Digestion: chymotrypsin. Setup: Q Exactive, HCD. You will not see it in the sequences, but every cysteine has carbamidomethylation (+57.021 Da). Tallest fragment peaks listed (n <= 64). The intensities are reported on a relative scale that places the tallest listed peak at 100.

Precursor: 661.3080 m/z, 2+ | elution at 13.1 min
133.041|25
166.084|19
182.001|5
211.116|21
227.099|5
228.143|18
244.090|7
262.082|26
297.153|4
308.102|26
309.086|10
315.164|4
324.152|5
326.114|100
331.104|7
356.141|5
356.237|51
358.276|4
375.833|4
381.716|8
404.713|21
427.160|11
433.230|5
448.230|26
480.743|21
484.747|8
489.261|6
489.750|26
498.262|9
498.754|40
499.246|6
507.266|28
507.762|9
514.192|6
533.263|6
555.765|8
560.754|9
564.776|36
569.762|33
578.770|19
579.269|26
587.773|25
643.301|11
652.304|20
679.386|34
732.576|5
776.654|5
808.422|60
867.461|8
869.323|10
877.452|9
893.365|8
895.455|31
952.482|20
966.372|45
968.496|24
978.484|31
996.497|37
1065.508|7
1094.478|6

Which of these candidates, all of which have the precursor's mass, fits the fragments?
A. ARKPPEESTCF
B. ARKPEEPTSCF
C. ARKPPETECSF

A fits best. The number of matched b and y ions is 17 for A, 13 for B and 8 for C.

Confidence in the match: secure
Peak assignments: Imm-C(cam) at 133.041, y1 at 166.084, b2-NH3 at 211.116, int PE at 227.099, b2 at 228.143, int TC at 262.082, y2-H2O at 308.102, int PPE at 324.152, y2 at 326.114, int PEE at 356.141, b3 at 356.237, b7(2+) at 404.713, y3 at 427.160, b8(2+) at 448.230, b9-H2O(2+) at 489.750, b9(2+) at 498.754, y4 at 514.192, b10-H2O(2+) at 569.762, b10(2+) at 578.770, b10(2+) iso1 at 579.269, prec-H2O(2+) at 652.304, b6 at 679.386, b7 at 808.422, a8 at 867.461, y7 at 869.323, b8-H2O at 877.452, b8 at 895.455, y8 at 966.372, b9-H2O at 978.484, b9 at 996.497, y9 at 1094.478